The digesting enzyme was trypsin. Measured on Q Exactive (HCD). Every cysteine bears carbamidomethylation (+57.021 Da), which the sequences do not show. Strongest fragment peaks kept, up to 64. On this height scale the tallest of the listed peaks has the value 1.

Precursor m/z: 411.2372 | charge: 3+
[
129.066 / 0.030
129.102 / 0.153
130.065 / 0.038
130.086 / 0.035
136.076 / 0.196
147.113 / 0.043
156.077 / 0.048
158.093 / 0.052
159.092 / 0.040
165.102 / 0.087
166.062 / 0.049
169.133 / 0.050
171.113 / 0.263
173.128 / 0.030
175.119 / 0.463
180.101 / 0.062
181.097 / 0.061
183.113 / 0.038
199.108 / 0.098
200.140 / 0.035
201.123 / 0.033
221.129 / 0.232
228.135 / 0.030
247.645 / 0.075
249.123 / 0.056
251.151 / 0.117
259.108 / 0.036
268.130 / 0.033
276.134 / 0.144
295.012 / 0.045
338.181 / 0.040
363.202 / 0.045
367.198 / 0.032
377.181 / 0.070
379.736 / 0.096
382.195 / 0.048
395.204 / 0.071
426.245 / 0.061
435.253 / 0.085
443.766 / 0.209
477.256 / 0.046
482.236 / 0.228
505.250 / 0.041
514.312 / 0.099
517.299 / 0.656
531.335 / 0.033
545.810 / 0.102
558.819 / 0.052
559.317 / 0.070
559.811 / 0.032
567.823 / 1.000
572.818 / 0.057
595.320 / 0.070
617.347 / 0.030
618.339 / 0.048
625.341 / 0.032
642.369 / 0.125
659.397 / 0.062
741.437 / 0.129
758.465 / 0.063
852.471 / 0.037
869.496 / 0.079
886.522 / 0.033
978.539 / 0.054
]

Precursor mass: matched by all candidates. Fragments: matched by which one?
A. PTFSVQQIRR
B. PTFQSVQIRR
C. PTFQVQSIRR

C fits best. The b and y ions that match come to 6 for A, 8 for B and 10 for C.

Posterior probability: 99%
Fragment annotation: y1-NH3 at 158.093, a2 at 171.113, int. SI-CO at 173.128, y1 at 175.119, b2-H2O at 181.097, int. SI-H2O at 183.113, b2 at 199.108, int. QV-CO at 200.140, int. SI at 201.123, int. TF-CO at 221.129, int. QV at 228.135, int. TF at 249.123, int. FQ at 276.134, int. TFQ at 377.181, y6^2 at 379.736, y7-NH3^2 at 435.253, y7^2 at 443.766, y4-NH3 at 514.312, y8^2 at 517.299, y4 at 531.335, y9-H2O^2 at 558.819, y9-H2O^2 13C at 559.317, y9^2 at 567.823, y5-NH3 at 642.369, y5 at 659.397, y6-NH3 at 741.437, y6 at 758.465, y7-NH3 at 869.496, y7 at 886.522